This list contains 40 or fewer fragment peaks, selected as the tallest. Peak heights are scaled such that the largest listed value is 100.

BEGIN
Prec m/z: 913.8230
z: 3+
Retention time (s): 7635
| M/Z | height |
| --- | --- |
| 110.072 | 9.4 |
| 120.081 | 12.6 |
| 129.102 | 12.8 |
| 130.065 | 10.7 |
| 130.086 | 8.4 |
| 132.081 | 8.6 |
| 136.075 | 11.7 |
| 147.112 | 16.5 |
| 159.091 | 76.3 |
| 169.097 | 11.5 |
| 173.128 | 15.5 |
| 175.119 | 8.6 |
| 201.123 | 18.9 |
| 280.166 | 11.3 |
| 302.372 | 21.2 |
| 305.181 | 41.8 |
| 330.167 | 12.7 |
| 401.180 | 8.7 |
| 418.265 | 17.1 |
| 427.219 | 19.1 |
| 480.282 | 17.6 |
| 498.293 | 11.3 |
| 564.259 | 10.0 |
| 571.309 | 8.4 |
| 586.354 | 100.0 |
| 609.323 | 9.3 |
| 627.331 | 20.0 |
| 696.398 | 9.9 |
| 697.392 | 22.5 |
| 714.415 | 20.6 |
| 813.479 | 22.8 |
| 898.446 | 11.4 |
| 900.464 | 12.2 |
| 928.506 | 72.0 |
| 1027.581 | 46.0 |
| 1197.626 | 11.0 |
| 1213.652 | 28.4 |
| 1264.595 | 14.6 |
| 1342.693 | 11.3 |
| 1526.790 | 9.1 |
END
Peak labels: 147.112 y1 +K, 305.181 y3 +GT, 418.265 y4 +I, 586.354 y6 +PA, 714.415 y7 +Q, 813.479 y8 +V, 928.506 y9 +D, 1027.581 y10 +V, 1213.652 y11 +W, 1342.693 y12 +E, 201.123 b2 +LS, 498.293 b5 +PTV, 627.331 b6 +E, 898.446 b9 +PSS, 1197.626 b12 +TVV, 1526.790 b15 +SLE, 129.102 y1-18, 130.086 y1-17, 696.398 y7-18, 697.392 y7-17, 280.166 b3-18, 480.282 b5-18, 609.323 b6-18, 173.128 a2, 169.097 internal PA, 330.167 internal TVE, 401.180 internal WVD, 427.219 internal PTVE, 571.309 internal PSSTVV, 159.091 immonium W
Best candidate: LSPTVEPSSTVVSLEWVDVQPAIGTK
Est. probability: 99%
Molecular formula: C123H199N29O41
Monoisotopic mass: 2738.4378 Da
Error: +3.4 ppm
Bond coverage: 15 of 25

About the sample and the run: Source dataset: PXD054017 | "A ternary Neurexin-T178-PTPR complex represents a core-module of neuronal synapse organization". Species in the dataset: Mus musculus and Rattus norvegicus. Conditions of this sample: material: brain membrane fraction; treatment: none (input membranes); method: Q Exactive HF-X, HCD top25. The proteins underwent trypsin digestion. How were the ions fragmented? By HCD.